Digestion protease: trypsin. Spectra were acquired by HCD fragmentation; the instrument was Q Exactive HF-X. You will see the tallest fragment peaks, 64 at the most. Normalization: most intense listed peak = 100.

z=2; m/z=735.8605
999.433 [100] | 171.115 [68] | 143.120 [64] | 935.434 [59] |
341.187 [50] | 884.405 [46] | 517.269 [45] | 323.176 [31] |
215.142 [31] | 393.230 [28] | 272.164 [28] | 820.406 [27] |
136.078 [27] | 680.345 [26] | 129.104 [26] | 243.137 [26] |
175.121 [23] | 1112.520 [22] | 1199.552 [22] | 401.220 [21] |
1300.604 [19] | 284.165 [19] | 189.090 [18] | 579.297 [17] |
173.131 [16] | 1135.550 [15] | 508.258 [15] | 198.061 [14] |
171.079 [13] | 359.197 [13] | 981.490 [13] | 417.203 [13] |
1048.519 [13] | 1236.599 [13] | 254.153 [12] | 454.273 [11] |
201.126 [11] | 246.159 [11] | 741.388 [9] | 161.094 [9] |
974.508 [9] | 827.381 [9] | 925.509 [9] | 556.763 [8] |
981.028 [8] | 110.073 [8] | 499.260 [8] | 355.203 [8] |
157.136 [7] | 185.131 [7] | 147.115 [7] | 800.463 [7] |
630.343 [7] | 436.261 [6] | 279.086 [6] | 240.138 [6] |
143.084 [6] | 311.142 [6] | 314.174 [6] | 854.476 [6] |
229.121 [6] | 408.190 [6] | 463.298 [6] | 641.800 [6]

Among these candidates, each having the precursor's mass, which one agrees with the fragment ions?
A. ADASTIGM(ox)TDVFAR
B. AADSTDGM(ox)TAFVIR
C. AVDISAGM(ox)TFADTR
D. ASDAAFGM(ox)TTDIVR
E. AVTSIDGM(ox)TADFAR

Answer E: AVTSIDGM(ox)TADFAR. Series b and y, matched ions: 3 for A, 2 for B, 3 for C, 1 for D and 16 for E.

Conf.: 99%
Peak assignments: a2 (143.120); int. TS-CO (161.094); int. TS-H2O (171.079); b2 (171.115); int. VT-CO (173.131); y1 (175.121); int. TS (189.090); int. VT (201.126); int. ID (229.121); y2 (246.159); b3-H2O (254.153); b3 (272.164); b4-H2O (341.187); b4 (359.197); y3 (393.230); int. TSID (417.203); b5-H2O (454.273); y4 (508.258); y10²⁺ (556.763); y5 (579.297); y12-H2O²⁺ (641.800); y6 (680.345); y8-CH4SO (820.406); y7 (827.381); y8 (884.405); y9-CH4SO (935.434); y9 (999.433); y10-CH4SO (1048.519); y10 (1112.520); y11-CH4SO (1135.550); y11 (1199.552); y12-CH4SO (1236.599); y12 (1300.604)
Probably co-isolated: IEATTNKEVYQALYDTSKK/3 at m/z 734.73, with y1 (147.115); b2 (243.137); b3 (314.174); y6 (741.388); y7 (854.476); y8 (925.509)